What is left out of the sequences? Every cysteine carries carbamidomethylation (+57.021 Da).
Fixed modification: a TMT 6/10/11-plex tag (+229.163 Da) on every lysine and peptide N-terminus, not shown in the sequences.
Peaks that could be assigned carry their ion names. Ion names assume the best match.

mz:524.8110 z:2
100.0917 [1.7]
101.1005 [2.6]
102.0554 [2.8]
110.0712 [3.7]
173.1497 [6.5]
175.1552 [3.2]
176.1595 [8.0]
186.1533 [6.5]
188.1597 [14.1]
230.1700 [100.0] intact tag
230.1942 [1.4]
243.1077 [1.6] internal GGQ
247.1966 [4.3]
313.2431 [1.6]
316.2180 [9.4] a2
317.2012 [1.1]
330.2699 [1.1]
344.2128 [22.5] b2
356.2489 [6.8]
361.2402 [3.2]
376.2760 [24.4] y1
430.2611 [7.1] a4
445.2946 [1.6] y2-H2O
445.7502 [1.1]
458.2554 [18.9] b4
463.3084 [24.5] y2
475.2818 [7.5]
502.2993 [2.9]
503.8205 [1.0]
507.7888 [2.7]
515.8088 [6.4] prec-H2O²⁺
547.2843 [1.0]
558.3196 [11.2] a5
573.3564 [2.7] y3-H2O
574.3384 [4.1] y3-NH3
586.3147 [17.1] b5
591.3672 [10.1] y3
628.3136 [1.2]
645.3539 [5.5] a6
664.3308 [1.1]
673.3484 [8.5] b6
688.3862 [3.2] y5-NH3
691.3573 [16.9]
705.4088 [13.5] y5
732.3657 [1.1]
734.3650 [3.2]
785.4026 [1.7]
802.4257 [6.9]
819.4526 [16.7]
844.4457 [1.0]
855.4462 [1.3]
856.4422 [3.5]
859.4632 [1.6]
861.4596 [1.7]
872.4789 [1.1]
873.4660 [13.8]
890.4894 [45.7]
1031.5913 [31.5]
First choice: GGGGQSK (confidence 65%)

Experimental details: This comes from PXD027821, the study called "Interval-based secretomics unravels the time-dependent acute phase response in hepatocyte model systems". The sample under study is from Homo sapiens. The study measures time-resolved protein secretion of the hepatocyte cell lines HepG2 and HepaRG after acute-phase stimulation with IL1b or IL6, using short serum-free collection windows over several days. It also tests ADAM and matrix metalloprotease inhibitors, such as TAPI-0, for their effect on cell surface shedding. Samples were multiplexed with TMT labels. Experimental condition: material: secretome (cell culture supernatant). Digested with trypsin. For these measurements the instrument was Q Exactive.